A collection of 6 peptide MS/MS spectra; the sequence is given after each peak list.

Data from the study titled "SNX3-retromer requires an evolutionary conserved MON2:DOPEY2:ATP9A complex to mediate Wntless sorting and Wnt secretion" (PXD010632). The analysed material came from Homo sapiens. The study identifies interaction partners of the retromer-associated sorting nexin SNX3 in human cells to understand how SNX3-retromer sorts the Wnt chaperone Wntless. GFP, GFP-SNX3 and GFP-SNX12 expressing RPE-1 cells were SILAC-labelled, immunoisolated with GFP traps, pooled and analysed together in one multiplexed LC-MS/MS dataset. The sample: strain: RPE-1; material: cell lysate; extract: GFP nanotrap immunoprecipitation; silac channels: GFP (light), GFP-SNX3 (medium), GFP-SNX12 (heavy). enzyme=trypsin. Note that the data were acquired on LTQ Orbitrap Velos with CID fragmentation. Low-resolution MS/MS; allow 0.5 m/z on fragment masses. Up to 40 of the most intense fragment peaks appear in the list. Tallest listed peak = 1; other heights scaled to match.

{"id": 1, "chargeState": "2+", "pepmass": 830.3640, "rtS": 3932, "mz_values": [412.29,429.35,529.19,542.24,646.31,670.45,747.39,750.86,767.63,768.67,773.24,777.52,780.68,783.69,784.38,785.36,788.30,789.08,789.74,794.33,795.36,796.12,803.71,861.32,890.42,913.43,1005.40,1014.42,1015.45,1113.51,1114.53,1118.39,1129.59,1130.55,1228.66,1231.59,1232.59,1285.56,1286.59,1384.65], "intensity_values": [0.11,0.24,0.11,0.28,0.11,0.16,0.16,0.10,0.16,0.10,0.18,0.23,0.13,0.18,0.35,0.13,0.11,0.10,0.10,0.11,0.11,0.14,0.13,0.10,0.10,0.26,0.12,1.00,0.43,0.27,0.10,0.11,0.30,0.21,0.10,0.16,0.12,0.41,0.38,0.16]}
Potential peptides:
1) DC(+57.02)VGDVTENQIC(+57.02)NK(+8.01) [99%]
Marked peaks: b5-H2O+ = 529.19, y4+ = 542.24, b6+ = 646.31, y5+ = 670.45, b7+ = 747.39, y6+ = 784.38, y6+ isotope = 785.36, y7+ = 913.43, y8+ = 1014.42, y8+ isotope = 1015.45, y9+ = 1113.51, y9+ isotope = 1114.53, b10+ = 1118.39, y10+ = 1228.66, b11+ = 1231.59, b11+ isotope = 1232.59, y11+ = 1285.56, y11+ isotope = 1286.59, y12+ = 1384.65

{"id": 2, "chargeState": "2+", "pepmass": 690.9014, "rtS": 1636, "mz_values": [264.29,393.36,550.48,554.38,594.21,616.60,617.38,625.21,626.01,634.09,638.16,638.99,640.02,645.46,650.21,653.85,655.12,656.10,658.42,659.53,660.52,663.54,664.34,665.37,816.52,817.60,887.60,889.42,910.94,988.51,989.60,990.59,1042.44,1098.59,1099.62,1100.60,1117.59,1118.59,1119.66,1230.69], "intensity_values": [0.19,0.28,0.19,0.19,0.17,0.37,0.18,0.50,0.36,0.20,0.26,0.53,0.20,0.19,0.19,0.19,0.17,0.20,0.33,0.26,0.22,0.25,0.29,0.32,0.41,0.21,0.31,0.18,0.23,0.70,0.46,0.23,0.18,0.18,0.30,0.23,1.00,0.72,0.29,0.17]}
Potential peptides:
1) MK(+4.03)ETAEAYLGK(+4.03)K(+4.03) [99%]
Marked peaks: b2+ = 264.29, b3+ = 393.36, y5+ = 616.60, y7+ = 816.52, y7+ isotope = 817.60, y8+ = 887.60, y9+ = 988.51, y9+ isotope = 989.60, b10+ = 1098.59, y10+ = 1117.59, y10+ isotope = 1118.59, b11+ = 1230.69

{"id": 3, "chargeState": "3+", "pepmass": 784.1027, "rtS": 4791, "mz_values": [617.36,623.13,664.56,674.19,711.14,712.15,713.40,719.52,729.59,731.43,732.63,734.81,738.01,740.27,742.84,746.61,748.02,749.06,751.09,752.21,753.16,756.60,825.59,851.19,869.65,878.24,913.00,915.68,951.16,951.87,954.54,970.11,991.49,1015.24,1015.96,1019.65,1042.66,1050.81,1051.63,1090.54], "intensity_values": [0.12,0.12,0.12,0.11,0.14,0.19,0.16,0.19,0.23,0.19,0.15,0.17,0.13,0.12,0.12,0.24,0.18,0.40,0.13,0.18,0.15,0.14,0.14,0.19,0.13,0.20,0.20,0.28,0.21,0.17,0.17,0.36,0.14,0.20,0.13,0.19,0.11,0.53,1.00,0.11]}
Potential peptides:
1) LK(+8.01)AEAELLQQQK(+8.01)ELAQEQAR(+10.01) [99%]
Marked peaks: y11++ = 674.19, y12++ = 738.01, y7+ = 825.59, y14++ = 851.19, y15++ = 915.68, y16++ = 951.16, y8+ = 954.54, y18++ = 1050.81, y9+ = 1090.54

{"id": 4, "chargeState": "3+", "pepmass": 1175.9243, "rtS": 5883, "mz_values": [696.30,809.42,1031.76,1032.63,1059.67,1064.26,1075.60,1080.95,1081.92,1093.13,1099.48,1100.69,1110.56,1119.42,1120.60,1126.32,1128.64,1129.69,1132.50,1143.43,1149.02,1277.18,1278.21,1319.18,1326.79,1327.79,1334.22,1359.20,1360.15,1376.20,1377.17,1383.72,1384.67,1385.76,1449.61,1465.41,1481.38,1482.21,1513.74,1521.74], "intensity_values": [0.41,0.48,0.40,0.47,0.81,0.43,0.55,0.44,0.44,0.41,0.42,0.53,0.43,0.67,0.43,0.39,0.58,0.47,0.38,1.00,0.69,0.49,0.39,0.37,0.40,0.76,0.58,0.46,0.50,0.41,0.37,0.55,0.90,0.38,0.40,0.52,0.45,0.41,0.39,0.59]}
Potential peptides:
1) GIDFK(+4.03)EDGNILGHK(+4.03)LEYNYNSHNVYIM(+15.99)ADK(+4.03) [90%]
Marked peaks: b7+ = 809.42, y9+ = 1110.56, y28+++ = 1119.42, y18++ = 1132.50, b22++ = 1277.18, b23++ = 1334.22, y23++ = 1359.20, b24++ = 1383.72, b25++ = 1465.41, y25++ = 1481.38, b26++ = 1521.74

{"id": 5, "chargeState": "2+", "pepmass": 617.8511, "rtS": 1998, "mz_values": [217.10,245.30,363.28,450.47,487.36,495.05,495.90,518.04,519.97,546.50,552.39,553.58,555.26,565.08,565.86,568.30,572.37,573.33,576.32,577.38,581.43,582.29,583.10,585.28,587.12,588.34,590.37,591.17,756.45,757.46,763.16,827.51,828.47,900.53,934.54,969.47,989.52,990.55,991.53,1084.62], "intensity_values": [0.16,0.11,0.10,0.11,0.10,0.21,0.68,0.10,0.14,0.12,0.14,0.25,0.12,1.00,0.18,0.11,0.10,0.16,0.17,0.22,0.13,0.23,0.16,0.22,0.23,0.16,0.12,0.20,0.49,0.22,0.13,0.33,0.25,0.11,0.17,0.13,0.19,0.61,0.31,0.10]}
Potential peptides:
1) MIYASSK(+4.03)DAIK(+4.03) [99%]
Marked peaks: a2+ = 217.10, y9++ = 495.90, y10++ = 552.39, y5+ = 582.29, y7+ = 756.45, y7+ isotope = 757.46, y8+ = 827.51, b8+ = 900.53, y9+ = 990.55, y9+ isotope = 991.53, b10+ = 1084.62

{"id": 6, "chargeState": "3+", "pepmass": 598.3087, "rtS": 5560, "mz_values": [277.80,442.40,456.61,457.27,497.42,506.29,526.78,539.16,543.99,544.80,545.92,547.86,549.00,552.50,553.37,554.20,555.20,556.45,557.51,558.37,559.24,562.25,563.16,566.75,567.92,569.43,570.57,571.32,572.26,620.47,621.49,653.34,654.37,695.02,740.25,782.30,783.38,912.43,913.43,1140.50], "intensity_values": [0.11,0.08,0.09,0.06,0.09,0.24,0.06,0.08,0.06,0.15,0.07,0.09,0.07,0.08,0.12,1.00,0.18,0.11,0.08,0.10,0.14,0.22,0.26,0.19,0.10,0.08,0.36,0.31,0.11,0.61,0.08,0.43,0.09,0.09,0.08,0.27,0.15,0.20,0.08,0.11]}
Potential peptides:
1) R(+6.02)YNFPVEVEVPM(+15.99)ER(+6.02) [99%]
Marked peaks: y4++ = 277.80, b7++ = 456.61, y3+ = 457.27, b8-H2O++ or y8-NH3++ = 497.42, y4+ = 554.20, a4+ = 559.24, b9-NH3++ or b9-H2O++ = 562.25, b9++ = 570.57, b10++ = 620.47, y5+ = 653.34, y5+ isotope = 654.37, y6+ = 782.30, b7+ = 912.43, b7+ isotope = 913.43, b9+ = 1140.50